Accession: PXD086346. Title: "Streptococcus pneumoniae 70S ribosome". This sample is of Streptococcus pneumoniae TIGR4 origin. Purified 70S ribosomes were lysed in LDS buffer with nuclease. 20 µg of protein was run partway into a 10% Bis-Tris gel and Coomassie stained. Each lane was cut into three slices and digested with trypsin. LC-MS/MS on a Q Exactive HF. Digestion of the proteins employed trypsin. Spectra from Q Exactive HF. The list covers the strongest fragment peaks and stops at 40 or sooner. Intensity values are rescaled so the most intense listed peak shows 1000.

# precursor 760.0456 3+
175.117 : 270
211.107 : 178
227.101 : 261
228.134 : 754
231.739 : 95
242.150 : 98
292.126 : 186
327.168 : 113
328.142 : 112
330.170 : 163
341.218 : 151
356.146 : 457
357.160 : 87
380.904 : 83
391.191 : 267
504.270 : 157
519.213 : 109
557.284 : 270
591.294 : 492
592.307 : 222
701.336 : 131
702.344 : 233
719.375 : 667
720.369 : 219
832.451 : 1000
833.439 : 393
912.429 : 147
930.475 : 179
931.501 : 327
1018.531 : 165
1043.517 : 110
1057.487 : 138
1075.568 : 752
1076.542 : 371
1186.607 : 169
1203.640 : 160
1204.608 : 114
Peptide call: VQIDTPEEYQGSVIQSLSER (0.99)
Modifications: none | Molecular formula: C97H156N26O37 | Calculated monoisotopic mass: 2277.1125 Da | Precursor mass error: +1.1 ppm | Intensity explained: 63% | From protein: Large ribosomal subunit assembly factor BipA (bipA, A0A0H2UP44) | Position in protein: 408-427 | Observed mass: 2277.115 Da
What each peak is: 832.451 y7+, 228.134 b2+, 1075.568 y10+, 719.375 y6+, 356.146 int PEE, 557.284 b5+, 175.117 y1+, 391.191 y3+, 227.101 int PE, 702.344 y6-NH3+, 211.107 b2-NH3+, 1186.607 y11-NH3+, 1203.640 y11+, 504.270 y4+, 341.218 b3+, 912.429 b8+, 1057.487 b9-H2O+, 242.150 int QI